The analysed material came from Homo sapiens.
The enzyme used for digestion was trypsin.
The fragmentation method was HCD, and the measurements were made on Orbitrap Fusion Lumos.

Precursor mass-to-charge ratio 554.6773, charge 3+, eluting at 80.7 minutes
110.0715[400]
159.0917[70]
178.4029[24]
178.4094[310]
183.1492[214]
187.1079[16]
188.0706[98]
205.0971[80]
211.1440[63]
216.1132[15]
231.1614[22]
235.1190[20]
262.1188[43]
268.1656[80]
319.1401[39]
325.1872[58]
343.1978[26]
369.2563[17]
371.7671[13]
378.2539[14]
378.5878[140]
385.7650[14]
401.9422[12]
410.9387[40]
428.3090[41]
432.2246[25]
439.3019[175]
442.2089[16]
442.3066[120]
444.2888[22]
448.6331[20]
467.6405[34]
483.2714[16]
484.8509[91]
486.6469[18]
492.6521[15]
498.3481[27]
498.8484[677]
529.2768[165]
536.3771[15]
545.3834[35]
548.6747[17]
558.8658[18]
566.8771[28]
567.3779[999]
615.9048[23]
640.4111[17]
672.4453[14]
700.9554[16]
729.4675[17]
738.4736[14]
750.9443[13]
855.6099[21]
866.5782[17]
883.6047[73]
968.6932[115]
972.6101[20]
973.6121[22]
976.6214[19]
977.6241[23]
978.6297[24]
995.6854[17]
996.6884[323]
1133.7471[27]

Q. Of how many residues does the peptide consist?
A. It has 12 residues.

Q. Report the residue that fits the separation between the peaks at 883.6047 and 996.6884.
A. Between the peaks lies a gap of 113.0837, matching leucine or isoleucine (L/I), for which the residue mass is 113.0841.

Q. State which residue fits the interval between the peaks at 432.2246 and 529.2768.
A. The distance between the peaks is 97.0522, which fits the residue mass of proline (P), 97.0528.

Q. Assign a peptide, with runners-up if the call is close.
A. [TMTpro]-RPVLLLHPLGGW [99%]

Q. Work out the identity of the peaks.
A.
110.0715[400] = imm H
159.0917[70] = imm W
178.4029[24] = ?
178.4094[310] = ?
183.1492[214] = internal-PL-CO
187.1079[16] = ?
188.0706[98] = ?
205.0971[80] = y1+
211.1440[63] = internal-PL
216.1132[15] = ?
231.1614[22] = b1++
235.1190[20] = internal-HP
262.1188[43] = y2+
268.1656[80] = internal-PLG
319.1401[39] = y3+
325.1872[58] = internal-PLGG
343.1978[26] = ?
369.2563[17] = ?
371.7671[13] = ?
378.2539[14] = ?
378.5878[140] = ?
385.7650[14] = b4++
401.9422[12] = ?
410.9387[40] = ?
428.3090[41] = ?
432.2246[25] = y4+
439.3019[175] = ?
442.2089[16] = ?
442.3066[120] = b5++
444.2888[22] = ?
448.6331[20] = ?
467.6405[34] = ?
483.2714[16] = ?
484.8509[91] = ?
486.6469[18] = ?
492.6521[15] = ?
498.3481[27] = ?
498.8484[677] = b6++
529.2768[165] = y5+
536.3771[15] = internal-PVLLL
545.3834[35] = ?
548.6747[17] = precursor-H2O+++
558.8658[18] = b7-NH3++
566.8771[28] = ?
567.3779[999] = b7++
615.9048[23] = b8++
640.4111[17] = b3-NH3+
672.4453[14] = b9++
700.9554[16] = b10++
729.4675[17] = b11++
738.4736[14] = ?
750.9443[13] = ?
855.6099[21] = a5+
866.5782[17] = b5-NH3+
883.6047[73] = b5+
968.6932[115] = a6+
972.6101[20] = ?
973.6121[22] = ?
976.6214[19] = ?
977.6241[23] = ?
978.6297[24] = ?
995.6854[17] = ?
996.6884[323] = b6+
1133.7471[27] = b7+

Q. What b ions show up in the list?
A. b1, b4, b5, b6, b7, b8, b9, b10 and b11.

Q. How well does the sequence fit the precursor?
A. By calculation the m/z is 554.6773, which means an error of -0.1 ppm.

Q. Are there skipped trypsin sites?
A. Zero missed sites.